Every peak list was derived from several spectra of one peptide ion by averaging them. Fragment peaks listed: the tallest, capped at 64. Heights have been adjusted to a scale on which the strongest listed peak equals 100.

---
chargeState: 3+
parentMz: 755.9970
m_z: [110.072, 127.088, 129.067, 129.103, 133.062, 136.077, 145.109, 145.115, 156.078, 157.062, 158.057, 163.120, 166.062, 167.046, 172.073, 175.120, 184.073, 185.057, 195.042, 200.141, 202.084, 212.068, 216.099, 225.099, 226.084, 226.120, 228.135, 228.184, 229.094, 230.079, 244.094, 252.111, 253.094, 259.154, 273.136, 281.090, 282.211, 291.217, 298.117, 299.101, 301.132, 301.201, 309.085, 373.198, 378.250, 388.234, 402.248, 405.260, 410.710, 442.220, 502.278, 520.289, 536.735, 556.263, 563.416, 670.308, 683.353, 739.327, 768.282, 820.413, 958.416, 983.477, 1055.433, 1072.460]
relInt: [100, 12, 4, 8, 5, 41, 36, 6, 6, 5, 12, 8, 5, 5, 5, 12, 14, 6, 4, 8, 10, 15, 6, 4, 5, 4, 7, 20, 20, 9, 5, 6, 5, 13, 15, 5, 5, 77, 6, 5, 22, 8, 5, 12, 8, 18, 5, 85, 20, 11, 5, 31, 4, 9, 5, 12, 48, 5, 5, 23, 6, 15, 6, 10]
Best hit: [+144.1021]-NNS[+79.9663]NNSSNNIYHYDNK[+144.1021], probability 98%
Mods: an iTRAQ 4-plex tag on the N-terminus, phosphorylation on S3 and an iTRAQ 4-plex tag on K16 | Formula: C85[13C]6H137N28[15N]2O36P | Share of listed intensity explained: 74% | Residues the ladder does not order: S3-N5, S6-I10
Annotated peaks:
mz,ion
110.072,immonium H
136.077,immonium Y
145.109,tag ion
184.073,int NS-H2O
200.141,int NI-CO
202.084,int NS
228.135,int NI
229.094,int NN
230.079,int DN
259.154,b(1)+
273.136,int YH-CO
291.217,y(1)+
301.132,int YH
373.198,b(2)+
388.234,y(2)-NH3+
405.260,y(2)+
410.710,y(5)++
442.220,b(3)-H3PO4+
502.278,y(3)-H2O+
520.289,y(3)+
556.263,b(4)-H3PO4+
670.308,b(5)-H3PO4+
683.353,y(4)+
768.282,b(5)+
820.413,y(5)+
958.416,b(8)-H3PO4+
983.477,y(6)+
1072.460,b(9)-H3PO4+

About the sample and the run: The analysed material came from Plasmodium falciparum. How were the ions fragmented? By HCD.